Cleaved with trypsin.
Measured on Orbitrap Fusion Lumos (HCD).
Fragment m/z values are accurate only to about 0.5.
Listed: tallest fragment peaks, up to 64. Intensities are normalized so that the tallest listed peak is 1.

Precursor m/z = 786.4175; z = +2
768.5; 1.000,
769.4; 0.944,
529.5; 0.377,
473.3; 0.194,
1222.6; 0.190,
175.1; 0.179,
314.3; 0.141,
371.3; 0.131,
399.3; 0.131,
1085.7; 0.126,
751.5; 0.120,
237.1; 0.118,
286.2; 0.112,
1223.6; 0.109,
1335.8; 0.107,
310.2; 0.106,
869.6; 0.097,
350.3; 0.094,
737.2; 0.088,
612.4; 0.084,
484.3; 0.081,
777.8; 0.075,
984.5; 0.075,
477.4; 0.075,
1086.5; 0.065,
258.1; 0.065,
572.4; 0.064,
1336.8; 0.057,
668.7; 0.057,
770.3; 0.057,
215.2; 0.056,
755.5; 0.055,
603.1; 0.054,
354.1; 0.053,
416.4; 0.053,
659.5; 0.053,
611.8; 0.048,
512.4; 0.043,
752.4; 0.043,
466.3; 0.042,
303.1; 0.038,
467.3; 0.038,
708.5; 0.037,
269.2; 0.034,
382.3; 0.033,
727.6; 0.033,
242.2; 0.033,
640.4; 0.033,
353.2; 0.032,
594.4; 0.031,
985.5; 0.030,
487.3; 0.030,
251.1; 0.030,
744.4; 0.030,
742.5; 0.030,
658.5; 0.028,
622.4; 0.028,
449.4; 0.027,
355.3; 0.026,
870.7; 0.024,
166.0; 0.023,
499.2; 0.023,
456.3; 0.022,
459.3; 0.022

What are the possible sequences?
* VHLHTDNPGLALER | confident

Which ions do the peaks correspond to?
175.1 [y1], 237.1 [b2], 286.2 [y2-H2O], 350.3 [b3], 399.3 [y3-H2O], 459.3 [a4], 487.3 [b4], 611.8 [y11²⁺], 640.4 [y6-H2O], 658.5 [y6], 737.2 [y13²⁺], 755.5 [y7], 869.6 [y8], 870.7 [y8 M+1], 984.5 [y9], 985.5 [y9 M+1], 1085.7 [y10], 1086.5 [y10 M+1], 1222.6 [y11], 1223.6 [y11 M+1], 1335.8 [y12], 1336.8 [y12 M+1]

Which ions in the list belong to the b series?
b2, b3 and b4.

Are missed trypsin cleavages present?
Missed sites: 0.

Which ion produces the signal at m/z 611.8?
The ion at m/z 611.8 is y11²⁺, corresponding to the last 11 residues (HTDNPGLALER), charge 2+.

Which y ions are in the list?
y1, y6, y7, y8, y9, y10, y11, y12 and y13.